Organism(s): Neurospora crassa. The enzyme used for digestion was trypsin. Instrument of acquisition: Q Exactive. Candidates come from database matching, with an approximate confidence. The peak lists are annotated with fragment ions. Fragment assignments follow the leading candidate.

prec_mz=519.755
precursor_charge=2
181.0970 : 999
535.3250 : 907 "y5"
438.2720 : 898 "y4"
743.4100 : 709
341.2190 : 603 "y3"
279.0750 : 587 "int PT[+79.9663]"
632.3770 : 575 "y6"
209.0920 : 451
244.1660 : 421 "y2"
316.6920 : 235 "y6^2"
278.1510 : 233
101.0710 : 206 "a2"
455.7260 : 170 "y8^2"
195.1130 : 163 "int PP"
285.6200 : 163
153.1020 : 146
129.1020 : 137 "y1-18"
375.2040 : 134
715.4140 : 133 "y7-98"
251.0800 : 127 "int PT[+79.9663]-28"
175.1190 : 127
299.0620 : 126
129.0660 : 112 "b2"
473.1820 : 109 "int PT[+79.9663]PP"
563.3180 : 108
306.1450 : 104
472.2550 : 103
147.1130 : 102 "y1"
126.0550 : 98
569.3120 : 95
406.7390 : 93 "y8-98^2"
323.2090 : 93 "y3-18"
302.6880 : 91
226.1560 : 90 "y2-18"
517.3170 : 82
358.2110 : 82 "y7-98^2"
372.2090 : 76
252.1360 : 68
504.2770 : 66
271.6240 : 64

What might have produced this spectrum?
GAPT[+79.9663]PPPPPK
Reliability: 0.99

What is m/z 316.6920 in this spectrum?
You are looking at y6^2 at m/z 316.6920, which corresponds to the last 6 residues (PPPPPK), charge 2+.